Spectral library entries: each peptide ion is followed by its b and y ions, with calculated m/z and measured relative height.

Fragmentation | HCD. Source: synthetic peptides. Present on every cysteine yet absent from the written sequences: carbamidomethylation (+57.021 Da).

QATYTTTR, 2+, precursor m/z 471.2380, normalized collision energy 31
175.1190 [36] <y1>
200.1030 [17] <b2>
276.1666 [11] <y2>
301.1506 [2] <b3>
321.1663 [3] <y5 2+>
371.6901 [1] <y6 2+>
377.2143 [46] <y3>
407.2087 [4] <y7 2+>
478.2620 [100] <y4>
565.2617 [1] <b5>
641.3253 [46] <y5>
742.3730 [71] <y6>
813.4101 [16] <y7>

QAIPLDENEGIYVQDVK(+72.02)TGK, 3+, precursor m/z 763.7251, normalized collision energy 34
147.1128 [34] <y1>
200.1030 [50] <b2>
204.1343 [26] <y2>
305.1819 [52] <y3>
313.1870 [88] <b3>
424.2296 [7] <y7 2+>
505.2980 [64] <y4>
604.3665 [32] <y5>
638.3508 [12] <b6>
719.3934 [79] <y6>
767.3934 [14] <b7>
847.4520 [100] <y7>
881.4363 [13] <b8>
946.5204 [80] <y8>
1067.5004 [54] <b10>
1109.5837 [93] <y9>
1180.5845 [20] <b11>
1279.6892 [19] <y11>

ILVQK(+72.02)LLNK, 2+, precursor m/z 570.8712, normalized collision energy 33
147.1128 [16] <y1>
227.1754 [86] <b2>
261.1557 [27] <y2>
326.2438 [5] <b3>
374.2398 [21] <y3>
408.2529 [5] <y6 2+>
454.3024 [3] <b4>
457.7871 [5] <y7 2+>
487.3239 [19] <y4>
654.4185 [13] <b5>
687.4399 [40] <y5>
767.5026 [4] <b6>
815.4985 [44] <y6>
914.5670 [100] <y7>
1027.6510 [23] <y8>

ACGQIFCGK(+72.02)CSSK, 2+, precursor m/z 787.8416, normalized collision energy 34
147.1128 [22] <y1>
234.1448 [13] <y2>
289.0965 [100] <b3>
321.1768 [20] <y3>
738.3451 [16] <y6>

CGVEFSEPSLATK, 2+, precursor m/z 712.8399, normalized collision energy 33
147.1128 [40] <y1>
218.0594 [88] <b2>
248.1605 [13] <y2>
317.1278 [100] <b3>
319.1976 [19] <y3>
432.2816 [8] <y4>
446.1704 [21] <b4>
519.3137 [5] <y5>
616.3665 [95] <y6>
745.4091 [12] <y7>
832.4411 [53] <y8>
979.5095 [74] <y9>
1108.5521 [53] <y10>
1207.6205 [12] <y11>

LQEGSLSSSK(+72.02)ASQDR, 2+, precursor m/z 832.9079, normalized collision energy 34
175.1190 [73] <y1>
242.1499 [45] <b2>
290.1459 [5] <y2>
371.1925 [9] <b3>
418.2045 [7] <y3>
505.2365 [22] <y4>
515.2460 [5] <b5>
576.2736 [26] <y5>
776.3897 [16] <y6>
863.4218 [30] <y7>
950.4537 [51] <y8>
1037.4858 [100] <y9>
1150.5698 [33] <y10>
1237.6019 [26] <y11>
1294.6233 [58] <y12>
1423.6659 [91] <y13>

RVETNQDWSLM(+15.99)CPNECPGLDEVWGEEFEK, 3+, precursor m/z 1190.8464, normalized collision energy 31
147.1128 [19] <y1>
256.1768 [3] <b2>
276.1554 [25] <y2>
385.2194 [28] <b3>
423.2238 [30] <y3>
486.2671 [16] <b4>
515.2410 [9] <b8 2+>
552.2664 [31] <y4>
681.3090 [1] <y5>
688.8168 [14] <b11 2+>
728.3686 [17] <b6>
738.3304 [75] <y6>
767.8566 [69] <y13 2+>
768.8322 [3] <b12 2+>
843.3955 [73] <b7>
924.4098 [83] <y7>
1023.4782 [29] <y8>
1029.4749 [49] <b8>
1116.5068 [28] <b9>
1152.5208 [30] <y9>
1229.5909 [49] <b10>
1267.5477 [40] <y10>
1376.6263 [27] <b11>
1422.0853 [11] <y23 2+>
1437.6532 [10] <y12>
1445.6151 [5] <b24 2+>
1534.7061 [100] <y13>
1543.1361 [2] <y25 2+>
1593.6599 [20] <y26 2+>
1876.7953 [1] <b15>

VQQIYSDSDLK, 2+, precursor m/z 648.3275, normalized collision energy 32
147.1128 [50] <y1>
228.1343 [100] <b2>
260.1969 [46] <y2>
356.1928 [54] <b3>
375.2238 [4] <y3>
414.1927 [3] <y7 2+>
462.2558 [28] <y4>
469.2769 [13] <b4>
577.2828 [9] <y5>
664.3148 [24] <y6>
827.3781 [61] <y7>
834.3992 [8] <b7>
940.4622 [35] <y8>
1068.5208 [36] <y9>

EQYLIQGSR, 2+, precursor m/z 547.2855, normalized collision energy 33
175.1190 [44] <y1>
258.1085 [29] <b2>
262.1510 [7] <y2>
319.1725 [29] <y3>
421.1718 [9] <b3>
447.2310 [67] <y4>
534.2559 [4] <b4>
560.3151 [88] <y5>
673.3992 [55] <y6>
836.4625 [100] <y7>

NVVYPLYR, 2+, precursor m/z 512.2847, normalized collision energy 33
175.1190 [16] <y1>
214.1186 [42] <b2>
274.6632 [6] <y4 2+>
313.1870 [14] <b3>
338.1823 [3] <y2>
356.1949 [3] <y5 2+>
451.2664 [2] <y3>
476.2504 [3] <b4>
548.3191 [43] <y4>
711.3824 [60] <y5>
810.4509 [100] <y6>
909.5193 [1] <y7>

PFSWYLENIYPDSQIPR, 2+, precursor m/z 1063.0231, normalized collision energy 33
175.1190 [11] <y1>
245.1284 [44] <b2>
272.1717 [32] <y2>
332.1605 [57] <b3>
385.2558 [6] <y3>
513.3143 [3] <y4>
518.2398 [12] <b4>
600.3464 [100] <y5>
681.3031 [9] <b5>
715.3734 [7] <y6>
794.3872 [6] <b6>
812.4261 [78] <y7>
923.4298 [4] <b7>
975.4894 [79] <y8>
1088.5735 [27] <y9>
1150.5568 [2] <b9>
1202.6165 [47] <y10>
1313.6201 [7] <b10>
1331.6591 [44] <y11>
1444.7430 [48] <y12>
1607.8064 [27] <y13>
1793.8857 [5] <y14>
1880.9177 [4] <y15>

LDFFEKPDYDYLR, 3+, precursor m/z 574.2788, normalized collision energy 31
175.1190 [16] <y1>
229.1183 [41] <b2>
283.6503 [1] <y4 2+>
288.2030 [4] <y2>
376.1867 [4] <b3>
451.2664 [20] <y3>
471.2218 [12] <y7 2+>
535.2693 [20] <y8 2+>
566.2933 [11] <y4>
578.2715 [1] <b9 2+>
599.7906 [4] <y9 2+>
652.2977 [1] <b5>
673.3248 [17] <y10 2+>
729.3566 [20] <y5>
746.8590 [24] <y11 2+>
780.3926 [1] <b6>
804.3724 [13] <y12 2+>
844.3835 [7] <y6>
941.4363 [100] <y7>
992.4724 [1] <b8>
1069.5312 [11] <y8>
1198.5739 [8] <y9>
1345.6423 [2] <y10>

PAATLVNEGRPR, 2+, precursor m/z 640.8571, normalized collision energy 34
169.0972 [100] <b2>
175.1190 [43] <y1>
240.1343 [84] <b3>
272.1717 [51] <y2>
341.1819 [49] <b4>
414.2278 [11] <y7 2+>
454.2660 [37] <b5>
485.2943 [32] <y4>
521.2936 [12] <y9 2+>
553.3344 [15] <b6>
556.8122 [47] <y10 2+>
592.3307 [65] <y11 2+>
614.3369 [8] <y5>
728.3798 [50] <y6>
796.4199 [12] <b8>
827.4482 [76] <y7>
940.5323 [32] <y8>
1009.5425 [28] <b10>
1041.5800 [35] <y9>
1112.6171 [50] <y10>
1183.6542 [23] <y11>

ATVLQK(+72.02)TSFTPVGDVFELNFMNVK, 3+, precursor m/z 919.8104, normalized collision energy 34
147.1128 [33] <y1>
173.0921 [8] <b2>
246.1812 [22] <y2>
272.1605 [36] <b3>
360.2242 [45] <y3>
385.2445 [27] <b4>
491.2646 [44] <y4>
513.3031 [28] <b5>
638.3331 [40] <y5>
713.4192 [27] <b6>
752.3760 [55] <y6>
814.4669 [18] <b7>
865.4600 [63] <y7>
994.5026 [55] <y8>
1048.5674 [13] <b9>
1141.5710 [100] <y9>
1149.6150 [25] <b10>
1240.6394 [19] <y10>
1355.6664 [9] <y11>
1412.6879 [48] <y12>
1511.7562 [13] <y13>
1608.8091 [13] <y14>